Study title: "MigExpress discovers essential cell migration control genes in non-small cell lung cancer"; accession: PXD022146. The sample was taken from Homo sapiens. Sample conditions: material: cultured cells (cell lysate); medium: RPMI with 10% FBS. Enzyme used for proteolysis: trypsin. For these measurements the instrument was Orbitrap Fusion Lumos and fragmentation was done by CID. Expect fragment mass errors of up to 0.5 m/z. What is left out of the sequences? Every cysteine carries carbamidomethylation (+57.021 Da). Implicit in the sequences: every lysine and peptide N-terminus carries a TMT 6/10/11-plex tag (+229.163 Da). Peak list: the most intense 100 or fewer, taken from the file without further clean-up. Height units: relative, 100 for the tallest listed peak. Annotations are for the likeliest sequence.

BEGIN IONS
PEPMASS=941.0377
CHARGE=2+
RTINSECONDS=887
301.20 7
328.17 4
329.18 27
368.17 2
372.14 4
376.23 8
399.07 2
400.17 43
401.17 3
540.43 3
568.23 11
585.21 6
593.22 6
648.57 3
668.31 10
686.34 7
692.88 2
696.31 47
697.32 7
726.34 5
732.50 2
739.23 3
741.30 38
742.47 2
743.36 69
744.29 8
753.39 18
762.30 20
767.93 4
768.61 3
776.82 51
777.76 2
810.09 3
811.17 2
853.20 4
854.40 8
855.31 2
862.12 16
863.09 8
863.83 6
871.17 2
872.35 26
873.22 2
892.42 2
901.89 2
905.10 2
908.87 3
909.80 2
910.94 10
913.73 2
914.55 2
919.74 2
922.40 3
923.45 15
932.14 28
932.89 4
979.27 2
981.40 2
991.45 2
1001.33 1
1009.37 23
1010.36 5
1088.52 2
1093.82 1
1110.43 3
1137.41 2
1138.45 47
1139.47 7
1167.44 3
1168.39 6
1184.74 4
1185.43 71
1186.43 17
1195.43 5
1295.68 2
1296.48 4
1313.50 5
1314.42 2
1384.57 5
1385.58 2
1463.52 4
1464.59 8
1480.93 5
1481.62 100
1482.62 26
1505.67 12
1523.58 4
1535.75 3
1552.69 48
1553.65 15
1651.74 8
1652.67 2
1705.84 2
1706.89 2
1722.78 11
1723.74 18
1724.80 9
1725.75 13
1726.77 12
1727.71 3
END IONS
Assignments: 301.20 (a1) | 329.18 (b1) | 372.14 (a2) | 376.23 (y1) | 400.17 (b2) | 401.17 (b2 13C) | 568.23 (b4) | 593.22 (y9^2) | 668.31 (a5 or y4-18) | 686.34 (y4) | 692.88 (y11^2) | 696.31 (b5) | 697.32 (b5 13C) | 726.34 (y5-17) | 741.30 (y12^2) | 743.36 (y5) | 744.29 (y5 13C) | 753.39 (b13^2) | 776.82 (y13^2) | 854.40 (y6-18) | 872.35 (y6) | 873.22 (y6 13C) | 932.14 (prec-18^2) | 991.45 (b8-18) | 1009.37 (b8) | 1010.36 (b8 13C) | 1088.52 (y8) | 1110.43 (a9) | 1138.45 (b9) | 1139.47 (b9 13C) | 1168.39 (y9-17) | 1185.43 (y9) | 1186.43 (y9 13C) | 1195.43 (b10) | 1296.48 (y10-17) | 1313.50 (y10) | 1314.42 (y10 13C) | 1384.57 (y11) | 1385.58 (y11 13C) | 1464.59 (y12-17) | 1481.62 (y12) | 1482.62 (y12 13C) | 1505.67 (b13) | 1535.75 (y13-17) | 1552.69 (y13) | 1553.65 (y13 13C)
Sequence: VAPAQPSEEGPGRK
Confidence: secure
Mods: only the fixed ones
Molecular formula: C76[13C]8H139N21[15N]2O25
Mass error: +4.6 ppm
Bonds covered: 10 of 13
Order not shown by the fragments: S7-E8, P11-R13